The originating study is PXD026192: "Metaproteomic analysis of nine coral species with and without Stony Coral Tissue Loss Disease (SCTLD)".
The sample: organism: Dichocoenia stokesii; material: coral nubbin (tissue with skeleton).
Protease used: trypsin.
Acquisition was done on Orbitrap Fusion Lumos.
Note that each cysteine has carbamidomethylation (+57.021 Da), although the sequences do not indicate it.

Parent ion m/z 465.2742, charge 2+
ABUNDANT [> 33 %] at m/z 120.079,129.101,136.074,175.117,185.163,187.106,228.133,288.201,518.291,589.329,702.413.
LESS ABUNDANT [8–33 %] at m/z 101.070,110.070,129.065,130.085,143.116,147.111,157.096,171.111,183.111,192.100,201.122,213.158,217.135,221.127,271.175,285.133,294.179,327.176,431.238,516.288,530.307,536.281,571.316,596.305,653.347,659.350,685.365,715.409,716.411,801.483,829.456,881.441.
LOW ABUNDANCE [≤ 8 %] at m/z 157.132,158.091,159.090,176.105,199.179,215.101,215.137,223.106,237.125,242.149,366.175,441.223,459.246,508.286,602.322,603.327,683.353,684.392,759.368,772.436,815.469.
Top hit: GAVLATELR
Reliability: high, 99%
Lower-ranked matches: nothing close
Mods: none
Elemental formula: C40H72N12O13
Calculated monoisotopic mass: 928.5342 Da
Share of listed intensity explained: 36%
Cleavages seen: 6 of 8
Residues whose order the peaks leave open: G1-A2, T6-E7
Interpreted peaks: 101.070 = a2; 129.065 = b2; 158.091 = y1-NH3; 175.117 = y1; 228.133 = b3; 271.175 = y2-NH3; 288.201 = y2; 518.291 = y4; 571.316 = y5-H2O; 589.329 = y5; 684.392 = y6-H2O; 702.413 = y6; 801.483 = y7